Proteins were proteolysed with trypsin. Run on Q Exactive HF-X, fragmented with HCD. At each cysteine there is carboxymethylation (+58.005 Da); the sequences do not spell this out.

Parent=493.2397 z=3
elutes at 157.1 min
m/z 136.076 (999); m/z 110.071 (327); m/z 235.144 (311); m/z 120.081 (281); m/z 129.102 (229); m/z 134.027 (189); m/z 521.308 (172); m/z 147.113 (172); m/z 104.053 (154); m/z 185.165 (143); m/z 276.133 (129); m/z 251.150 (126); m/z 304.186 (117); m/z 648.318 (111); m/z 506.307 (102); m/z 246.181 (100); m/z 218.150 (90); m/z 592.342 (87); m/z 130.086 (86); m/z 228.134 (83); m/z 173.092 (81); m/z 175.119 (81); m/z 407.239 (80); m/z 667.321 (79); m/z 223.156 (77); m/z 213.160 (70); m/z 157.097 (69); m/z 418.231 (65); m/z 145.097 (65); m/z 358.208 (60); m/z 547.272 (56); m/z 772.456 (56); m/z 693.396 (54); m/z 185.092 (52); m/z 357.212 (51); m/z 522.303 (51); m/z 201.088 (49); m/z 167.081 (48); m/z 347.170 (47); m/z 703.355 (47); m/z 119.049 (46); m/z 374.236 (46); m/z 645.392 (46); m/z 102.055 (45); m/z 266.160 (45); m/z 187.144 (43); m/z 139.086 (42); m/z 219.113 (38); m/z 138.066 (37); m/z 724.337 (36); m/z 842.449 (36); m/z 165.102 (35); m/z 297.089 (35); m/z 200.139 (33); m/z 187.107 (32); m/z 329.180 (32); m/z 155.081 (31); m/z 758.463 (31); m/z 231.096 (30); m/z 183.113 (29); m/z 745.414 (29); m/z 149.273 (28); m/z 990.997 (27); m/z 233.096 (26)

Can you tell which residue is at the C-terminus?
Lysine (K)

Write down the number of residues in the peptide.
13 amino acid residues.

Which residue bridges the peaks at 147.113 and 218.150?
It works out to 71.037, which fits alanine (A) (residue mass 71.037).

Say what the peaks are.
y1 147.11, y2 218.15, y4 418.23, y5 547.27, y6 648.32, b2 251.15, b4 407.24, b5 506.31, b6 667.32, y1-H2O 129.10, y1-NH3 130.09, y2-H2O 200.14, y3-H2O 329.18, a2 223.16, immonium E 102.06, immonium H 110.07, immonium Y 136.08

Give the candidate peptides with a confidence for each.
- HLVGVCYTEAEAK | 99%

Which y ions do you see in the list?
y1, y2, y4, y5 and y6.

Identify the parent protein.
Cytochrome c1, heme protein, mitochondrial (CYC1, F7HJT0, Callithrix jacchus), residues 134 to 146.